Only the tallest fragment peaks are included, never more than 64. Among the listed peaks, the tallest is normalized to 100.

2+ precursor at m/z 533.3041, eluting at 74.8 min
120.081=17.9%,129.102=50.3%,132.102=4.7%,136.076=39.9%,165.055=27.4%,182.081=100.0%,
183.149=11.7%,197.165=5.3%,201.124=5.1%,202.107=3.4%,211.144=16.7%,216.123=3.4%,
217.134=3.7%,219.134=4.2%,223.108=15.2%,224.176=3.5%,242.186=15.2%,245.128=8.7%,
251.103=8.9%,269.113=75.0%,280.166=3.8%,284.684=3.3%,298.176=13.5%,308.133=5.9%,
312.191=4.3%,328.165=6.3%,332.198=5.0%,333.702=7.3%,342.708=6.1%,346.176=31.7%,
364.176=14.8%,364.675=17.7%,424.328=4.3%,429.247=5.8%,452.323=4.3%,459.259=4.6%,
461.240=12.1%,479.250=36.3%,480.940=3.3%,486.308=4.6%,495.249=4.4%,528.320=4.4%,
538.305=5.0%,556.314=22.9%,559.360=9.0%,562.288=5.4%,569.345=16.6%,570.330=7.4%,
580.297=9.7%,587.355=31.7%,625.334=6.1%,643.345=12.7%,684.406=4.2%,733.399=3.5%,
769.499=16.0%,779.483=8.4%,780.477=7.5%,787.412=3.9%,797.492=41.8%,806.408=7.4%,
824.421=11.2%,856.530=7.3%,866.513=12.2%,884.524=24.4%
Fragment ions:
120.081,immonium F
136.076,immonium Y
182.081,y1
183.149,internal LP-CO
201.124,internal LS
211.144,internal LP
217.134,internal PF-CO
224.176,b2-H2O
242.186,b2
245.128,internal PF
251.103,y2-H2O
269.113,y2
280.166,internal PLS-H2O
298.176,internal PLS
312.191,internal TPL
328.165,internal PFT-H2O
333.702,b6-H2O++
342.708,b6++
346.176,internal PFT
459.259,internal LPFT
461.240,y4-H2O
479.250,y4
486.308,b4
556.314,internal PFTPL
559.360,a5
562.288,y5-H2O
569.345,b5-H2O
570.330,b5-NH3
580.297,y5
587.355,b5
643.345,internal PFTPLS
684.406,b6
769.499,a7
779.483,b7-H2O
797.492,b7
806.408,y7-H2O
824.421,y7
856.530,a8
866.513,b8-H2O
884.524,b8
Plausible peptides:
  KLPFTPLSY [99%]
Chemical formula: C53H80N10O13; Precursor mass error: +2.8 ppm; Matched intensity: 76%; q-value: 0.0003; Species: Homo sapiens; Precursor neutral mass: 1064.594 Da

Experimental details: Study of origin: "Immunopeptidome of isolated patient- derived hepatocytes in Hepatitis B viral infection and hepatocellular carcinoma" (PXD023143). The sample originates from Homo sapiens. The sample: extract: HLA-I bound peptides (immunoprecipitation). The analysis was done without digesting the sample with a protease. The peptide ions were fragmented by HCD; the mass spectrometer was Orbitrap Fusion Lumos.